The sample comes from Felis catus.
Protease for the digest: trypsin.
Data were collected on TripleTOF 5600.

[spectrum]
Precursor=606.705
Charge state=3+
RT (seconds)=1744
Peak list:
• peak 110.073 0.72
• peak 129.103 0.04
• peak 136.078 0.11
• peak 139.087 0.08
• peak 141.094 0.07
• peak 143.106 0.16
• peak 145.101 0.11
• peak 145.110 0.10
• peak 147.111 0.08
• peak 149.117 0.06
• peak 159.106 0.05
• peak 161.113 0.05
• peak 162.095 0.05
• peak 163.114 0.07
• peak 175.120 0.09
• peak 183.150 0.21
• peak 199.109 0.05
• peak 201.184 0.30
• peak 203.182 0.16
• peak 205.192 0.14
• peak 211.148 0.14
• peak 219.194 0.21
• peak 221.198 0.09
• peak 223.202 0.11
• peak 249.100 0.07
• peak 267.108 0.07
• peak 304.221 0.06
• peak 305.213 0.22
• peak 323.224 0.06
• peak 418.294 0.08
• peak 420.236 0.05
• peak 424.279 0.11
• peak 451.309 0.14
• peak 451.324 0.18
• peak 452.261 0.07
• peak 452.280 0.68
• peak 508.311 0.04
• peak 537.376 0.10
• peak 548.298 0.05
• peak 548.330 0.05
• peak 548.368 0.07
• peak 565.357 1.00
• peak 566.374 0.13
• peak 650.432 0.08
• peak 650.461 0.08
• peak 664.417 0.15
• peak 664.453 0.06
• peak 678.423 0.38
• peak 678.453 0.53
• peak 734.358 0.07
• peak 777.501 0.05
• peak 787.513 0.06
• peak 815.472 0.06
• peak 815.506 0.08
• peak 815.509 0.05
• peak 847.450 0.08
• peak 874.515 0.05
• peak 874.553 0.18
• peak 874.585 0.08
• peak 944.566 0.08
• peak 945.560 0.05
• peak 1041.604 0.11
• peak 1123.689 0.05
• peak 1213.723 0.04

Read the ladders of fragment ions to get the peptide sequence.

Taking the precursor at m/z 606.705 with its charge of 3+, we get a neutral mass of 1817.093 Da.

y ladder (C-terminus first), start = water + proton (19.018):
y1 451.324: +432.306 = K(+304.21)
y3 664.417: +213.093 = a gap that could be N + V
y4 777.501: +113.084 = L/I
y5 874.553: +97.052 = P
Interval from the last y ion to the full peptide (MH+): 943.55 = unidentified residues

b-ion series, N-terminus onward, starting at 1.007 (a proton):
b1 452.280: +451.273 = F with the terminal +304.21
b2 565.357: +113.077 = L/I
b3 678.453: +113.096 = L/I
b4 815.509: +137.056 = H
b5 944.566: +129.057 = E
b6 1041.604: +97.038 = P

Together the steps give (itraq8)-FLLHEPL(213.093 Da)K(itraq8), with each open stretch written as its mass. L stands for leucine or isoleucine, which have the same mass.

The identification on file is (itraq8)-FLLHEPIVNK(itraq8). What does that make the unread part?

213.093 = VN (calculated 213.111)
Whole peptide: calculated 1817.102 Da, measured 1817.093.

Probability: 0.99
Peak annotations: {"565.357": "b2+", "110.073": "H immonium", "452.280": "b1+", "678.453": "b3+", "305.213": "intact tag", "874.553": "y5+", "451.324": "y1+", "664.417": "y3+", "424.279": "a1+", "1041.604": "b6+", "537.376": "a2+", "650.461": "a3+", "944.566": "b5+", "249.100": "HE-H2O internal", "267.108": "HE internal", "787.513": "a4+", "548.330": "y2-NH3+", "777.501": "y4+", "815.509": "b4+"}